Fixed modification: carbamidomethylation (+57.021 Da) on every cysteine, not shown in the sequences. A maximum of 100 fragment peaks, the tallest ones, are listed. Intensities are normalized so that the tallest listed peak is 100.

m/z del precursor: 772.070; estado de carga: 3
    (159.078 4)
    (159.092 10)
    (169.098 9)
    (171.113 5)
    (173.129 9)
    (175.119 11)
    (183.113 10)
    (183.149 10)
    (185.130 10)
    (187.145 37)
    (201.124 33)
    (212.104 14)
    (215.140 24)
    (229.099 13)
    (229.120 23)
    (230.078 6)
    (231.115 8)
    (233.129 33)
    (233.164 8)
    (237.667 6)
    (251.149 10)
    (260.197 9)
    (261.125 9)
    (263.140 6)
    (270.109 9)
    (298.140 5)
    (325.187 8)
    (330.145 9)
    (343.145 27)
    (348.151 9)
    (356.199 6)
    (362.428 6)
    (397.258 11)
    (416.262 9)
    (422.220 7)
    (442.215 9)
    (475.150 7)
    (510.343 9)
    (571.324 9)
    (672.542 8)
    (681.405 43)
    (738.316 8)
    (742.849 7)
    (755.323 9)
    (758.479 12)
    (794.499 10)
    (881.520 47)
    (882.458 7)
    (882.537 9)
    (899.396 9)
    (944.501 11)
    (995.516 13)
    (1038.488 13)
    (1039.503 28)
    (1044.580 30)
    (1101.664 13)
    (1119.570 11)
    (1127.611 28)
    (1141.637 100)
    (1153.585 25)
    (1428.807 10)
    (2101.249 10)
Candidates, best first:
- LDLSNN[Deamidated]DISSLPYSLGNLHLK: 55%
- LDLSN[Deamidated]NDISSLPYSLGNLHLK: 40%
Measured neutral mass: 2313.188 Da
What each peak is for the first candidate: 260.197 -> y2, 397.258 -> y3, 510.343 -> y4, 681.405 -> y6, 794.499 -> y7, 881.520 -> y8, 1044.580 -> y9, 1141.637 -> y10, 571.324 -> y10^2, 1428.807 -> y13, 229.120 -> b2, 755.323 -> b7-H2O, 201.124 -> a2

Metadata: The specimen is from Homo sapiens. Experimental condition: material: colon mucosa biopsy (sigmoid); clinical group: ulcerative colitis (non-inflamed tissue); method: nanoLC C18, Q Exactive Plus, positive DDA, label-free. Protease for the digest: trypsin. For these spectra the fragmentation method was HCD.